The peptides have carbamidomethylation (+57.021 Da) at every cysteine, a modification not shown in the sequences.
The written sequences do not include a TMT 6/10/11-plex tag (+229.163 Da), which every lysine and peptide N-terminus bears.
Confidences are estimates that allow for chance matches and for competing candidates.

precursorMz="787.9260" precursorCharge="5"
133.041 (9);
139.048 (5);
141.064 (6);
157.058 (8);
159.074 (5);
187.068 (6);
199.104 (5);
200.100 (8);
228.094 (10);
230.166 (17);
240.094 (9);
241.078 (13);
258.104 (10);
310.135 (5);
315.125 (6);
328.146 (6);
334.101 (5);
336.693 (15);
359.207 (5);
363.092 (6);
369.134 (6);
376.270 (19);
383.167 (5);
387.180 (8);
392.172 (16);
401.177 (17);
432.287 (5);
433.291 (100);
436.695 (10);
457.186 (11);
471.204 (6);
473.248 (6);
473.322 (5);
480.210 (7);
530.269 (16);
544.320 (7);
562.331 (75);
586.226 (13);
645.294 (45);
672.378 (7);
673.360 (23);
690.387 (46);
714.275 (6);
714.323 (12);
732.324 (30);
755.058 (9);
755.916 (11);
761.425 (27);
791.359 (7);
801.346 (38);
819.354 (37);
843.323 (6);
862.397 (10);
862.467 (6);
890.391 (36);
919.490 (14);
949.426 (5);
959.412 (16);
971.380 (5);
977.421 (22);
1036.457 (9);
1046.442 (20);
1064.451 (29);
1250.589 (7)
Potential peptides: {"EGGGDSSASSPTEEEQEQGEM(+15.99)SACSDEGTAQEGK": "very strong, 98%"}
Molecular formula: C147[13C]8H245N41[15N]2O72S2
Calculated mass: 3934.6482 Da
Error: -13.9 ppm
Intensity explained: 83%
Bond coverage: 17 of 33
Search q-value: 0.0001
Protein: MARCKS-related protein (Marcksl1, P28667)
Protein positions: 111-144
Protein's organism: Mus musculus
Residues the ladder does not order: P11-C24, S25-E27
Assigned peaks: 133.041 is imm C(cam) | 141.064 is int(SA-H2O) | 159.074 is int(SA) | 187.068 is int(GE) | 199.104 is int(PT) | 200.100 is int(AQ) | 230.166 is whole tag | 240.094 is int(EQ-H2O) | 258.104 is int(EQ) | 310.135 is int(PTE-H2O) | 315.125 is int(EQG) | 328.146 is int(PTE) | 334.101 is int(GEM(+15.99)) | 336.693 is y4-H2O++ | 359.207 is b1 | 363.092 is int(CSD) | 376.270 is y1 | 433.291 is y2 | 457.186 is int(PTEE) | 473.248 is b3 | 530.269 is b4 | 544.320 is y3-H2O | 562.331 is y3 | 586.226 is int(PTEEE) | 645.294 is b5 | 672.378 is y4-H2O | 673.360 is y4-NH3 | 690.387 is y4 | 732.324 is b6 | 761.425 is y5 | 791.359 is a7 | 801.346 is b7-H2O | 819.354 is b7 | 862.397 is a8 | 862.467 is y6 | 890.391 is b8 | 919.490 is y7 | 949.426 is a9 | 959.412 is b9-H2O | 977.421 is b9 | 1036.457 is a10 | 1046.442 is b10-H2O | 1064.451 is b10 | 1250.589 is y10

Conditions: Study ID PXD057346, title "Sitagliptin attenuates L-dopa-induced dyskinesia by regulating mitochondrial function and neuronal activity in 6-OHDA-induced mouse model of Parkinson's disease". The sample was taken from Mus musculus. Sample conditions: run type: fraction series; material: striatum; mixed conditions: vehicle + L-dopa and sitagliptin + L-dopa; fraction: fraction 01. The digesting enzyme was trypsin. Fragmentation was carried out by HCD, with Orbitrap Exploris 240 as the instrument.